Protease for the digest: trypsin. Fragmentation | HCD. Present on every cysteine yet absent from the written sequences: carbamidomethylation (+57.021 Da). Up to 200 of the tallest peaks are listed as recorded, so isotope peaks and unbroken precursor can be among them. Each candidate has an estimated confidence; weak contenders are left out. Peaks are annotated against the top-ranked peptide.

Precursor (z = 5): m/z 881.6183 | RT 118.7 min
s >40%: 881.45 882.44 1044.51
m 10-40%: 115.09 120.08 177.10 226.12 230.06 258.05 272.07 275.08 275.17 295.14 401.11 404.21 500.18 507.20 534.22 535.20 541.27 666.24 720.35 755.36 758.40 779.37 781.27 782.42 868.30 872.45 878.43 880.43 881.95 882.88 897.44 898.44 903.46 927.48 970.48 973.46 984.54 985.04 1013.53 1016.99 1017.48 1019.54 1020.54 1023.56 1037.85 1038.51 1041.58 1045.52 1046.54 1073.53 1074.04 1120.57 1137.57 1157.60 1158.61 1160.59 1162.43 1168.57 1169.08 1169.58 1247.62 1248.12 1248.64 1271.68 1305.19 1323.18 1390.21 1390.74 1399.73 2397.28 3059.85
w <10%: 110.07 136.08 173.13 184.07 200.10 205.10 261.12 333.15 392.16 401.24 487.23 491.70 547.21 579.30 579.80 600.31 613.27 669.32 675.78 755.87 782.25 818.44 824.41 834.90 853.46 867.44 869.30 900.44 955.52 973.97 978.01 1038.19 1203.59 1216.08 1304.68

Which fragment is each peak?
275.17 [y_3]; 404.21 [y_4]; 541.27 [y_5]; 782.42 [y_7]; 897.44 [y_8]; 1044.51 [y_9]; 1157.60 [y_10]; 579.30 [y_10(2+)]; 1399.73 [y_12]; 978.01 [y_17(2+)]; 1168.57 [y_20(2+)]; 779.37 [y_20(3+)]; 1247.62 [y_22(2+)]; 903.46 [y_24(3+)]; 1390.21 [y_25(2+)]; 1037.85 [y_28(3+)]; 275.08 [b_2]; 535.20 [b_4]; 666.24 [b_5]; 781.27 [b_6]; 868.30 [b_7]; 258.05 [b_2-NH3]; 1162.43 [b_10-H2O]; 333.15 [internal GFQ]; 392.16 [internal PYM]; 507.20 [internal PYMD]; 110.07 [immonium H]; 120.08 [immonium F]; 136.08 [immonium Y]; 579.80 [y_10(2+)+i]; 869.30 [b_7+i]; 898.44 [y_8+i]; 1038.19 [y_28(3+)+i]; 1045.52 [y_9+i]; 1158.61 [y_10+i]; 1248.12 [y_22(2+)+i]

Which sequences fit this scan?
1. CNPYMDSPQSIGFQATISAPHM[+15.9949]HAYALELLFDQLHEGAK [secure]

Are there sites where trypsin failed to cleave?
No, none.